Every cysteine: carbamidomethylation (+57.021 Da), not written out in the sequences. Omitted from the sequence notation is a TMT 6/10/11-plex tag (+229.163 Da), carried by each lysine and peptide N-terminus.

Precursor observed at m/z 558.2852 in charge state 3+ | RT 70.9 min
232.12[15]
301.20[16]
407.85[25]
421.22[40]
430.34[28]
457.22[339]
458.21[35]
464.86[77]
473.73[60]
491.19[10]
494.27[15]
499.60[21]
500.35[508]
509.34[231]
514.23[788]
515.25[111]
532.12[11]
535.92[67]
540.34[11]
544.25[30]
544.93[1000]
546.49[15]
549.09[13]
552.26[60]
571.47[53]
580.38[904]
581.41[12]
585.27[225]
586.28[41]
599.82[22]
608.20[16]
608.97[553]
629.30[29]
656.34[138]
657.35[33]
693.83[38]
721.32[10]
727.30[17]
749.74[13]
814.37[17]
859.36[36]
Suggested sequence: AAGAETESAAAGPQGR, 99%
Chemical formula: C65[13C]4H114N21[15N]O26; Intensity explained: 93%; Cleavages seen: 8 of 15; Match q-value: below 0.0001; Residues whose order the peaks leave open: A2-E5, T6-E7, P13-R16
Peaks accounted for:
* 301.20 = b1+
* 407.85 = y9++
* 457.22 = y4+
* 458.21 = y4+ isotope
* 464.86 = b8-H2O++
* 473.73 = b8++
* 500.35 = b4+ or b9-H2O++
* 509.34 = b9++
* 514.23 = y5+
* 515.25 = y5+ isotope
* 535.92 = b10-H2O++
* 544.93 = b10++
* 552.26 = precursor-H2O+++
* 580.38 = b11++
* 585.27 = y6+
* 586.28 = y6+ isotope
* 599.82 = b12-H2O++
* 608.97 = b12++
* 629.30 = b5+
* 656.34 = y7+
* 727.30 = y8+
* 814.37 = y9+
* 859.36 = b7+

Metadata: This one is from Rattus norvegicus. Protease: trypsin. The fragmentation method was CID, and the measurements were made on Orbitrap Fusion Lumos. The fragment scans are low resolution (about ±0.5 m/z).